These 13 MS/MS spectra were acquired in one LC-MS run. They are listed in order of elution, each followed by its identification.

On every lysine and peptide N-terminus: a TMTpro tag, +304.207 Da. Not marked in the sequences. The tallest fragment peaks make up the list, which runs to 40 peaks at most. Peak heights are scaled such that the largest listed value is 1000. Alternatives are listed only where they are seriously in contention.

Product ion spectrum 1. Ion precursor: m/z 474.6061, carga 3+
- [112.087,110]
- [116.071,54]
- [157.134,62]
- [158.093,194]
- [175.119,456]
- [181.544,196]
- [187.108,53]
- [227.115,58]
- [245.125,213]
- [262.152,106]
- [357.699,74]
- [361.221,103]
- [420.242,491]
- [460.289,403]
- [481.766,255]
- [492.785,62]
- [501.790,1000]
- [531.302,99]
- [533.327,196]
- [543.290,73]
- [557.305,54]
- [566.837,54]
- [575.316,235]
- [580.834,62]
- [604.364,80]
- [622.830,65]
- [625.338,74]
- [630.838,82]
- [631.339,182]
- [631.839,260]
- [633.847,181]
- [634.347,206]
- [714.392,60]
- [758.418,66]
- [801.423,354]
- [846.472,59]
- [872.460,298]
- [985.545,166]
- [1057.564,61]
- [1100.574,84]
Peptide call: DLASRDVVSR (prob. 0.99)
Annotation: {"112.087": "Imm-R-NH3", "158.093": "y(1)-NH3", "175.119": "y(1)", "187.108": "internal VS", "245.125": "y(2)-NH3", "262.152": "y(2)", "357.699": "y(6)-NH3 2+", "361.221": "y(3)", "420.242": "b(1)", "460.289": "y(4)", "481.766": "b(6) 2+", "492.785": "y(9)-H2O 2+", "501.790": "y(9) 2+", "531.302": "b(7) 2+", "533.327": "b(2)", "557.305": "y(5)-H2O", "575.316": "y(5)", "580.834": "b(8) 2+", "604.364": "b(3)", "714.392": "y(6)-NH3", "801.423": "y(7)-NH3", "872.460": "y(8)-NH3", "985.545": "y(9)-NH3"}

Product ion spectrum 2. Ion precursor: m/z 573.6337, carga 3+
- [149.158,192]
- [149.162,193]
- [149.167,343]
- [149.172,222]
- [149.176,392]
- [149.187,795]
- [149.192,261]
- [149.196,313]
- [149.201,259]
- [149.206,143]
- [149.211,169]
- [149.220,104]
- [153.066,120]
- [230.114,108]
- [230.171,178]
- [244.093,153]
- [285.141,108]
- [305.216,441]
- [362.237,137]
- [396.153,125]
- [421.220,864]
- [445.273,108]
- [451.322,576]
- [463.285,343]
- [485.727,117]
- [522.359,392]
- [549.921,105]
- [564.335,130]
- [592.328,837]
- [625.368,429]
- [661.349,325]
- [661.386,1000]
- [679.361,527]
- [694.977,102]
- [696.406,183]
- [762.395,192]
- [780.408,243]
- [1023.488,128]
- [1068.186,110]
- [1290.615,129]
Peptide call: GTESTQDACAK (prob. 0.99)
Annotation: {"305.216": "tag ion", "362.237": "b(1)", "445.273": "b(2)-H2O", "451.322": "y(1)", "463.285": "b(2)", "522.359": "y(2)", "564.335": "a(3)", "592.328": "b(3)", "625.368": "y(3)", "661.349": "b(4)-H2O", "679.361": "b(4)", "696.406": "y(4)", "762.395": "b(5)-H2O", "780.408": "b(5)", "1023.488": "b(7)"}

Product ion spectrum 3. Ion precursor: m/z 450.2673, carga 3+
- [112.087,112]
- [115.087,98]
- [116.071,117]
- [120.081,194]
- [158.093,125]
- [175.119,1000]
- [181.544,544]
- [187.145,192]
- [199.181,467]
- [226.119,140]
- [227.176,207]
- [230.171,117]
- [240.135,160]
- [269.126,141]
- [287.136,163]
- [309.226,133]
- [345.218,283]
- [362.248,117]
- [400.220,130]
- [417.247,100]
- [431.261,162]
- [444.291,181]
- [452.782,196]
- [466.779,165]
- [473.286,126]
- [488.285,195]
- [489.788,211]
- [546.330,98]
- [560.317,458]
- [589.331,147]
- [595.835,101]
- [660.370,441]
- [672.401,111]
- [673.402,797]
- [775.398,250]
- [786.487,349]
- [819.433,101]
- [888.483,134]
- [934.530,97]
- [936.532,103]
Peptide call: RLDATALER (prob. 0.99)
Annotation: {"112.087": "Imm-R-NH3", "158.093": "y(1)-NH3", "175.119": "y(1)", "287.136": "y(2)-NH3", "345.218": "b(3) 2+", "400.220": "y(3)-NH3", "417.247": "y(3)", "431.261": "b(5) 2+", "466.779": "b(6) 2+", "488.285": "y(4)", "589.331": "y(5)", "660.370": "y(6)", "672.401": "b(3)-NH3", "775.398": "y(7)", "888.483": "y(8)"}

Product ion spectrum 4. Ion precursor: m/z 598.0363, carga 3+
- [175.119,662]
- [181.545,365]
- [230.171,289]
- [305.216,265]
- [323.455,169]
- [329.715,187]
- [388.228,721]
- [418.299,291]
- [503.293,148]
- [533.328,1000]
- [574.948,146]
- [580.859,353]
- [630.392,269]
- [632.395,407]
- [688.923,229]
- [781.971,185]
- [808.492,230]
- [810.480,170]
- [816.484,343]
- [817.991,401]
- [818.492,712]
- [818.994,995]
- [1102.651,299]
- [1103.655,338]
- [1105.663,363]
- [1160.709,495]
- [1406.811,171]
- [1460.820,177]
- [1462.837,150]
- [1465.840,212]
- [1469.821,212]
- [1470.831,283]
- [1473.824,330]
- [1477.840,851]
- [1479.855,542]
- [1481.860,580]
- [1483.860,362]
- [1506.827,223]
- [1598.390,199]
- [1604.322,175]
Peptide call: LDVPKQSIQR (prob. 0.99)
Annotation: {"175.119": "y(1)", "305.216": "tag ion", "418.299": "b(1)", "503.293": "y(4)", "533.328": "b(2)", "580.859": "y(7) 2+", "630.392": "y(8) 2+", "632.395": "b(3)", "688.923": "b(7) 2+", "1160.709": "y(7)"}

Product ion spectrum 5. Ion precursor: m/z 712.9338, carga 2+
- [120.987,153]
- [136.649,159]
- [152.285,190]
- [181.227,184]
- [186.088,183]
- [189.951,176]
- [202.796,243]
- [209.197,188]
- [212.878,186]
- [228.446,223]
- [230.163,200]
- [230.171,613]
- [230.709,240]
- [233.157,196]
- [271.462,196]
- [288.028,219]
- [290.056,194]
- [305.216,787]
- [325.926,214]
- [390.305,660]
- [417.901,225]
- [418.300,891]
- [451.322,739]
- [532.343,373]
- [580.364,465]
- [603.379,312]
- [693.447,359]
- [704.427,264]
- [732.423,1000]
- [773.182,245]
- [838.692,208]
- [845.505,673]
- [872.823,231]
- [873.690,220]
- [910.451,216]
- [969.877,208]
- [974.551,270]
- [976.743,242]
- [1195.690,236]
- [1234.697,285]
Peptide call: INAEIEK (prob. 0.98)
Annotation: {"186.088": "internal NA", "305.216": "tag ion", "390.305": "a(1)", "418.300": "b(1)", "451.322": "y(1)", "532.343": "b(2)", "580.364": "y(2)", "603.379": "b(3)", "693.447": "y(3)", "704.427": "prec-NH3 2+", "732.423": "b(4)", "845.505": "b(5)", "974.551": "b(6)"}

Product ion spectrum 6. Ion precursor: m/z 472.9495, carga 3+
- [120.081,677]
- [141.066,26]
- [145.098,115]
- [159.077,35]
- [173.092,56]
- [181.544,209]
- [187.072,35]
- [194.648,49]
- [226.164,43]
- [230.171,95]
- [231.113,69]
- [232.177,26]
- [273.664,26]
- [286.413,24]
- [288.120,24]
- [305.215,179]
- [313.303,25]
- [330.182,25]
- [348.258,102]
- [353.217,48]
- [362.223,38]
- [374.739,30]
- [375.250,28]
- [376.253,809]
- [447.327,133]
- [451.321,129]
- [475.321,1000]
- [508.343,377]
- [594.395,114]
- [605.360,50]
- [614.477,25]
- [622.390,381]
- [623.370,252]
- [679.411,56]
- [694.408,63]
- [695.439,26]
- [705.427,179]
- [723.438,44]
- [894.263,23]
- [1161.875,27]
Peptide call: AVFTADGK (prob. 0.99)
Annotation: {"120.081": "Imm-F", "145.098": "internal TA-CO", "159.077": "internal AD-CO", "173.092": "internal TA", "187.072": "internal AD", "226.164": "y(1) 2+", "288.120": "internal TAD", "305.215": "tag ion", "348.258": "a(1)", "376.253": "b(1)", "447.327": "a(2)", "451.321": "y(1)", "475.321": "b(2)", "508.343": "y(2)", "594.395": "a(3)", "605.360": "y(3)-H2O", "622.390": "b(3)", "623.370": "y(3)", "694.408": "y(4)", "695.439": "a(4)", "705.427": "b(4)-H2O", "723.438": "b(4)"}

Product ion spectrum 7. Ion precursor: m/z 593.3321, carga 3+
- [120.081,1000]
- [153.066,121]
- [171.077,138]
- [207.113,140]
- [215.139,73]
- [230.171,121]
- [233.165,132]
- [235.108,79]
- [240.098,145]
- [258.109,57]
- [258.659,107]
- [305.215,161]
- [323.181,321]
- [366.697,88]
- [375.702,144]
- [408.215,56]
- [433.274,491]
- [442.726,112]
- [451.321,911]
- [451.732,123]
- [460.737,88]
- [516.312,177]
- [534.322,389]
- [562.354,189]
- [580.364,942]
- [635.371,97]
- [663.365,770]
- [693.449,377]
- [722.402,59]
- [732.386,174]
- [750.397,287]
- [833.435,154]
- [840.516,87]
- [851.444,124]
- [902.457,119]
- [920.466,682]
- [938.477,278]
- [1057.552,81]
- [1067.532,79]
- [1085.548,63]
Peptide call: QTESTSFLEK (prob. 0.99)
Annotation: {"120.081": "Imm-F", "207.113": "internal SF-CO", "235.108": "internal SF", "305.215": "tag ion", "433.274": "b(1)", "451.321": "y(1)", "516.312": "b(2)-H2O", "534.322": "b(2)", "562.354": "y(2)-H2O", "580.364": "y(2)", "635.371": "a(3)", "663.365": "b(3)", "693.449": "y(3)", "722.402": "a(4)", "732.386": "b(4)-H2O", "750.397": "b(4)", "833.435": "b(5)-H2O", "840.516": "y(4)", "851.444": "b(5)", "920.466": "b(6)-H2O", "938.477": "b(6)", "1057.552": "a(7)", "1067.532": "b(7)-H2O", "1085.548": "b(7)"}

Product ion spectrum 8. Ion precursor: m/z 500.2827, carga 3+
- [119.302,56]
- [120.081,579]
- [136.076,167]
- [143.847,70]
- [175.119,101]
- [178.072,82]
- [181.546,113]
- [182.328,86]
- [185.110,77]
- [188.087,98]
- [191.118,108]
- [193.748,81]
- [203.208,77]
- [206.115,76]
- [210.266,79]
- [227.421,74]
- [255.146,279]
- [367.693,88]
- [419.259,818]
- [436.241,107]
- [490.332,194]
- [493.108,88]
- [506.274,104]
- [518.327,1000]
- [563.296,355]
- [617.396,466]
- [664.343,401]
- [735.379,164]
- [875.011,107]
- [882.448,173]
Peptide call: NVVFATGAYPR (prob. 0.99)
Annotation: {"120.081": "Imm-F", "136.076": "Imm-Y", "175.119": "y(1)", "255.146": "y(2)-NH3", "419.259": "b(1)", "490.332": "a(2)", "506.274": "y(4)", "518.327": "b(2)", "563.296": "y(5)", "617.396": "b(3)", "664.343": "y(6)", "735.379": "y(7)", "882.448": "y(8)"}

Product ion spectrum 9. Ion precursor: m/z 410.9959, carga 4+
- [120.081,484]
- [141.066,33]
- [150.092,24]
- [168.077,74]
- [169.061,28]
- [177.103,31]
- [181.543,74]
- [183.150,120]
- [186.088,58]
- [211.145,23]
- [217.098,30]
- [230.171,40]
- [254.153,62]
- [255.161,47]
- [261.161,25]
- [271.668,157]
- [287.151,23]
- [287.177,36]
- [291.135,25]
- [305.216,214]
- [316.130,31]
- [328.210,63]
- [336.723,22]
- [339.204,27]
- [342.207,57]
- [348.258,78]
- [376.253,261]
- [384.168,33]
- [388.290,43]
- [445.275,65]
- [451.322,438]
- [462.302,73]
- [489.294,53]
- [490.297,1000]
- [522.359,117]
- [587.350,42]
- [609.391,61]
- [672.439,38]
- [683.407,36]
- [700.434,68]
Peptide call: ANPIQGFSAK (prob. 0.99)
Annotation: {"120.081": "Imm-F", "183.150": "internal PI-CO", "186.088": "internal QG", "211.145": "internal PI", "305.216": "tag ion", "339.204": "internal PIQ", "348.258": "a(1)", "376.253": "b(1)", "451.322": "y(1)", "462.302": "a(2)", "490.297": "b(2)", "522.359": "y(2)", "587.350": "b(3)", "609.391": "y(3)", "672.439": "a(4)", "683.407": "b(4)-NH3", "700.434": "b(4)"}

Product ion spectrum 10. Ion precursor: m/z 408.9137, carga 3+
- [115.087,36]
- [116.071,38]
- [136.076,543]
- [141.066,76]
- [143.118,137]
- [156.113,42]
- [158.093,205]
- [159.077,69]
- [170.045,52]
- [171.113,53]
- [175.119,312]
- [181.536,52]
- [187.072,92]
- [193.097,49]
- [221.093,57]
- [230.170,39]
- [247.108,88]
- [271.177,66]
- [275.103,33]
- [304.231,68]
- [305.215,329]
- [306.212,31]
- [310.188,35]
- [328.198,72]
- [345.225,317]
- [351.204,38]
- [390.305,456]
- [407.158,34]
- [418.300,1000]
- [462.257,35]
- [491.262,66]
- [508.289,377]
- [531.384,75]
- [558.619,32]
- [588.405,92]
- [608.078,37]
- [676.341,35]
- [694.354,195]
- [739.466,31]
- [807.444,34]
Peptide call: LIGEYGLR (prob. 0.99)
Annotation: {"136.076": "Imm-Y", "143.118": "internal IG-CO", "158.093": "y(1)-NH3", "159.077": "internal GE-CO", "171.113": "internal IG", "175.119": "y(1)", "187.072": "internal GE", "193.097": "internal YG-CO", "221.093": "internal YG", "271.177": "y(2)-NH3", "305.215": "tag ion", "328.198": "y(3)-NH3", "345.225": "y(3)", "390.305": "a(1)", "407.158": "internal GEYG", "418.300": "b(1)", "491.262": "y(4)-NH3", "508.289": "y(4)", "531.384": "b(2)", "588.405": "b(3)", "676.341": "y(6)-H2O", "694.354": "y(6)", "807.444": "y(7)"}

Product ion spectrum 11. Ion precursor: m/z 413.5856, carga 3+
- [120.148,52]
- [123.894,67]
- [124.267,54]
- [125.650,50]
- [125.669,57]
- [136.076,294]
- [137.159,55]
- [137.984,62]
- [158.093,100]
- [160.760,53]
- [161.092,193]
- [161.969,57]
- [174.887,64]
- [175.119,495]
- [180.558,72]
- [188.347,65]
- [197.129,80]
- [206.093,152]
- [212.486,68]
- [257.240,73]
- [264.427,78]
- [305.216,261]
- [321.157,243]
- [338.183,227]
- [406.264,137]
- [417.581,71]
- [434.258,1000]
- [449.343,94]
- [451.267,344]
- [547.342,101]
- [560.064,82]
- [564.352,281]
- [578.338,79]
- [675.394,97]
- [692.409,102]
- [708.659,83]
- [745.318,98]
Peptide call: ELQILYR (prob. 0.99)
Annotation: {"136.076": "Imm-Y", "158.093": "y(1)-NH3", "175.119": "y(1)", "305.216": "tag ion", "321.157": "y(2)-NH3", "338.183": "y(2)", "406.264": "a(1)", "434.258": "b(1)", "451.267": "y(3)", "547.342": "b(2)", "564.352": "y(4)", "692.409": "y(5)"}

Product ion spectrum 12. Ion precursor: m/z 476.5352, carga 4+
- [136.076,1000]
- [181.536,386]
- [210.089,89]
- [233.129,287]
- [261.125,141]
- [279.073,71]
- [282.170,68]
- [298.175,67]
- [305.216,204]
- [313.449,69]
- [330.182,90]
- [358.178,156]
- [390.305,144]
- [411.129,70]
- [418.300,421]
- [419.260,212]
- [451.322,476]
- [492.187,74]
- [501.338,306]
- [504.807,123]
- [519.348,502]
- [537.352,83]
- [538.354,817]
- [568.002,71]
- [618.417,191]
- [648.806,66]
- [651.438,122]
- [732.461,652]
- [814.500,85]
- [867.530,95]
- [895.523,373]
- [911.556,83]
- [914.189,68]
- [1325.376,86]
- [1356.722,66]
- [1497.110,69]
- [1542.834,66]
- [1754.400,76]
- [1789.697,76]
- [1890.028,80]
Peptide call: ITVNYPPYISK (prob. 0.99)
Annotation: {"136.076": "Imm-Y", "233.129": "internal YP-CO", "261.125": "internal YP", "305.216": "tag ion", "358.178": "internal YPP", "390.305": "a(1)", "418.300": "b(1)", "451.322": "y(1)", "501.338": "b(2)-H2O", "504.807": "y(6) 2+", "519.348": "b(2)", "538.354": "y(2)", "618.417": "b(3)", "651.438": "y(3)", "732.461": "b(4)", "814.500": "y(4)", "867.530": "a(5)", "895.523": "b(5)", "911.556": "y(5)"}

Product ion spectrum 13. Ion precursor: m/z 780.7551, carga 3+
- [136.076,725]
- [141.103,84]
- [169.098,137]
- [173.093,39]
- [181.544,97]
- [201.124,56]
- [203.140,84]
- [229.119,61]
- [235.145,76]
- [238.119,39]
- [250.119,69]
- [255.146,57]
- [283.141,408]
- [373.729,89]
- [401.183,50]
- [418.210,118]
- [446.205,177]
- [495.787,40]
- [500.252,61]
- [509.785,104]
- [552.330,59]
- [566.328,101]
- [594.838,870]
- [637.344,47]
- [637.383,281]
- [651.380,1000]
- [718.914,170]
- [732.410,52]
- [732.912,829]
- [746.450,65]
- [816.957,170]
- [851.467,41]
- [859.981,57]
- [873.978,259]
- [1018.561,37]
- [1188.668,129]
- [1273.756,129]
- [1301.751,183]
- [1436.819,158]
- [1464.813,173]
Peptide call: GRLDSGQLGLYPANYVEAI (prob. 0.99)
Annotation: {"136.076": "Imm-Y", "141.103": "internal PA-CO", "169.098": "internal PA", "201.124": "internal LD-CO", "203.140": "y(2)", "229.119": "internal LD", "283.141": "internal PAN", "373.729": "b(4) 2+", "446.205": "internal YPAN", "509.785": "b(7) 2+", "566.328": "b(8) 2+", "594.838": "b(9) 2+", "651.380": "b(10) 2+", "732.912": "b(11) 2+", "746.450": "b(4)", "816.957": "b(13) 2+", "873.978": "b(14) 2+", "1018.561": "b(7)", "1188.668": "b(9)", "1273.756": "a(10)", "1301.751": "b(10)", "1436.819": "a(11)", "1464.813": "b(11)"}

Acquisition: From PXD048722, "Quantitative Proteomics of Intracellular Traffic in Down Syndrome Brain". The sample was taken from Mus musculus. Sample details: strain: Ts65Dn x B6C3F1 offspring; material: cerebral cortex synaptic fraction; extract: Triton-insoluble synaptic fraction. Protein cleavage by trypsin. Data were collected on Orbitrap Fusion.